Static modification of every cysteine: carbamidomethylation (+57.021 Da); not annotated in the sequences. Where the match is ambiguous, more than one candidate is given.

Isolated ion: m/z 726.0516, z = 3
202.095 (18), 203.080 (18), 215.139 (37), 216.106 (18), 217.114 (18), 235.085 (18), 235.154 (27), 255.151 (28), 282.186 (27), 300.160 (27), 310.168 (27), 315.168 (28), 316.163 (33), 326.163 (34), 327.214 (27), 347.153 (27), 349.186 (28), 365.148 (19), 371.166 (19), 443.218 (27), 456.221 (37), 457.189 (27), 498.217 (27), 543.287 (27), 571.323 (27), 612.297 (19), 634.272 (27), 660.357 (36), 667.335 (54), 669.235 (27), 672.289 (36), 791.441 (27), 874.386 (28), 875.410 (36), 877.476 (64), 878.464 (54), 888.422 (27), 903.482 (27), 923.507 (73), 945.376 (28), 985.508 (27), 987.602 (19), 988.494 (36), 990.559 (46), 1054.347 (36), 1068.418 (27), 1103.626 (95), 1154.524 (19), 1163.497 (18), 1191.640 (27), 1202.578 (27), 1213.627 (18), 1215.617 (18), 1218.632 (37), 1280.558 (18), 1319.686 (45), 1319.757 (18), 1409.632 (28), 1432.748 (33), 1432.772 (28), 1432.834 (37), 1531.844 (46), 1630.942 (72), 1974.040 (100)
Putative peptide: AMGASQVVITDLSADRLVMAK, probability 99%
Precursor error: -2.8 ppm; Share of listed intensity explained: 30%; Cleavages seen: 10 of 20
What each peak is:
202.095 18 none
203.080 18 none
215.139 37 none
216.106 18 none
217.114 18 none
235.085 18 none
235.154 27 none
255.151 28 none
282.186 27 none
300.160 27 none
310.168 27 none
315.168 28 int(SQV)
316.163 33 none
326.163 34 none
327.214 27 none
347.153 27 none
349.186 28 y3
365.148 19 none
371.166 19 none
443.218 27 none
456.221 37 none
457.189 27 none
498.217 27 none
543.287 27 none
571.323 27 none
612.297 19 none
634.272 27 none
660.357 36 y12++
667.335 54 none
669.235 27 none
672.289 36 none
791.441 27 none
874.386 28 none
875.410 36 none
877.476 64 none
878.464 54 none
888.422 27 none
903.482 27 none
923.507 73 y17++
945.376 28 none
985.508 27 none
987.602 19 none
988.494 36 none
990.559 46 y9
1054.347 36 none
1068.418 27 none
1103.626 95 y10
1154.524 19 none
1163.497 18 none
1191.640 27 none
1202.578 27 none
1213.627 18 none
1215.617 18 none
1218.632 37 y11
1280.558 18 none
1319.686 45 y12
1319.757 18 none
1409.632 28 none
1432.748 33 none
1432.772 28 y13
1432.834 37 none
1531.844 46 y14
1630.942 72 y15
1974.040 100 y19

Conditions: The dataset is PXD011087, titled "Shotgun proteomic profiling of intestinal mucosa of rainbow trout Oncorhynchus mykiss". The biological source of the sample is Oncorhynchus mykiss. Rainbow trout were bath-exposed to Yersinia ruckeri biotype 1 (CSF007-82) or biotype 2 (A7959-11), or mock-exposed to sterile broth, and the posterior intestinal mucosa was sampled to profile proteome changes. Pools of three fish form three biological replicates per group; these runs are the information-dependent acquisition runs at 3 days post exposure. Conditions of this sample: material: posterior intestinal mucosa; treatment: Yersinia ruckeri biotype 1 (CSF007-82) bath exposure; time: 3 days post exposure; extract: FASP tryptic digest. Protease for the digest: trypsin. For these measurements the instrument was TripleTOF 5600.